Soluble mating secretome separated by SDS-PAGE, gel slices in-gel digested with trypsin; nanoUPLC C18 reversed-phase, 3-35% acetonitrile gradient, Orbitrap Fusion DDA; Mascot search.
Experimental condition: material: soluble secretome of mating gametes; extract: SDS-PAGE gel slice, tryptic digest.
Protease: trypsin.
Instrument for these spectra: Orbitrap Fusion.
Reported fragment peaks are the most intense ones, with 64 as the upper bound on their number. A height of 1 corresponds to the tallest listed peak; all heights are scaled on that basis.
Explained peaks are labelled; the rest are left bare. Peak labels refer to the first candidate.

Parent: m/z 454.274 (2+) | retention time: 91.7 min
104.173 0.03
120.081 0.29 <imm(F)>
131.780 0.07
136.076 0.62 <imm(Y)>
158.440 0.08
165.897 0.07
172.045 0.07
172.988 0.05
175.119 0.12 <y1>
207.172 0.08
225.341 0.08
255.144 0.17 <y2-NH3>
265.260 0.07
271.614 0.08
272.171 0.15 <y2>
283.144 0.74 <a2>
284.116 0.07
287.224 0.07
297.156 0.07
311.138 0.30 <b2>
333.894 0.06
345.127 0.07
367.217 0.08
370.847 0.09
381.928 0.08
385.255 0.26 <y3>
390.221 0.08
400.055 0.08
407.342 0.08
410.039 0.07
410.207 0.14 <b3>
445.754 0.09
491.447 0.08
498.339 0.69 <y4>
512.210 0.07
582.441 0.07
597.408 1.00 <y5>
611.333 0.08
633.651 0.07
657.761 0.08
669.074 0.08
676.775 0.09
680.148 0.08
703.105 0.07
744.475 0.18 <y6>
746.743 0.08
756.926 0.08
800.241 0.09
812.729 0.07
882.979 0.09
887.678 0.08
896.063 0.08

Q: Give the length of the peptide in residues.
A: It has 7 residues.

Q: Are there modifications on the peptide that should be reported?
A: None.

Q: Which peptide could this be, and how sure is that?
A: YFVLIPR [0.99]